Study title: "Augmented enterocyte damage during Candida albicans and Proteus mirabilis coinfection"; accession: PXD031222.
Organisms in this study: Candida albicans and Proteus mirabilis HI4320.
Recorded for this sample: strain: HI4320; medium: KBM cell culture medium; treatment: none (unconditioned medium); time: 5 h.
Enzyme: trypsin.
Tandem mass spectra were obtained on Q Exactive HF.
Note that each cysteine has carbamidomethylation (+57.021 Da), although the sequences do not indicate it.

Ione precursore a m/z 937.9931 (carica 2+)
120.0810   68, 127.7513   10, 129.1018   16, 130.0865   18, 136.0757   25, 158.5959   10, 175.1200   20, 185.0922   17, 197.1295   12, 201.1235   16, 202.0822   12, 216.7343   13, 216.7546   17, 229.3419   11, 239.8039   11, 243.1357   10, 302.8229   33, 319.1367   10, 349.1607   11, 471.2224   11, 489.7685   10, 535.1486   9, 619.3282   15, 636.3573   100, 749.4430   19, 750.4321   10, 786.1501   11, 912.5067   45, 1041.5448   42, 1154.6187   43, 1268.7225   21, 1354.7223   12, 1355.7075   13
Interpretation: TTFGNSLLEYIPNHLR, 0.90
Theoretical neutral mass: 1873.9686 Da
Precursor error: +1.6 ppm
Protein: Type IV secretion system protein (pilX11, B1VJ56)
Observed mass: 1873.972 Da
Identified fragments:
120.0810: imm(F)
136.0757: imm(Y)
175.1200: y1
185.0922: b2-18
201.1235: int(SL)
202.0822: int(NS)
243.1357: int(LE)
349.1607: int(PNH)
619.3282: y5-17
636.3573: y5
749.4430: y6
912.5067: y7
1041.5448: y8
1154.6187: y9